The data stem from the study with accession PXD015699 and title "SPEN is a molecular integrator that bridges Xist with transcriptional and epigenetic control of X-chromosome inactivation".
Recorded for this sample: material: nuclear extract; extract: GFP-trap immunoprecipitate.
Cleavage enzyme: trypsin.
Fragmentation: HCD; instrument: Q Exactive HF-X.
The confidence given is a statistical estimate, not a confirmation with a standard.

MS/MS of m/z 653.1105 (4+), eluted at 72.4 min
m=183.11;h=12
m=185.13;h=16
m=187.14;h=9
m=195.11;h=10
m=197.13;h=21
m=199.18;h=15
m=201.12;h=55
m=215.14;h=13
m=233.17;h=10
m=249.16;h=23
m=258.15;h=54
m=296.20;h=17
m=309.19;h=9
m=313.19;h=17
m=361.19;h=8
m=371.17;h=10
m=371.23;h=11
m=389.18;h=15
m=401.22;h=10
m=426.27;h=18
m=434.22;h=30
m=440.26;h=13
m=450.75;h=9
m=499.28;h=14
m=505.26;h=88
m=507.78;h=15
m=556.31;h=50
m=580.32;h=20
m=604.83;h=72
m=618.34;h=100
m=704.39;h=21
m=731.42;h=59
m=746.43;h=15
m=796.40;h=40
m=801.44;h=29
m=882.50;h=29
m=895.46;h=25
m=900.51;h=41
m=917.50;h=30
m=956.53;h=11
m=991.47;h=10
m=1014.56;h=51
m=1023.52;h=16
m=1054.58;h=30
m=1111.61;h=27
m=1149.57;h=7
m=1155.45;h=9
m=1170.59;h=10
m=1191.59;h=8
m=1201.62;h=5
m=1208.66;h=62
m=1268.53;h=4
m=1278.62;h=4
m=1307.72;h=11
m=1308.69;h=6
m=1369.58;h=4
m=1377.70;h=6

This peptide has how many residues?
It contains 24 residues.

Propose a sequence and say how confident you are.
ISLGMPVGPNAHKVPPPWLIAMQR (prob. 99%)

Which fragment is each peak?
183.11 = b2-H2O | 185.13 = internal IA | 195.11 = internal PP | 197.13 = internal PV | 201.12 = b2 | 258.15 = internal SLG | 296.20 = b3-H2O | 371.23 = b4 | 434.22 = y3 | 505.26 = y4 | 507.78 = y8++ | 556.31 = y9++ | 604.83 = y10++ | 618.34 = y5 | 731.42 = y6 | 917.50 = y7 | 956.53 = y17++ | 1014.56 = y8 | 1054.58 = y19++ | 1111.61 = y9 | 1208.66 = y10 | 1307.72 = y11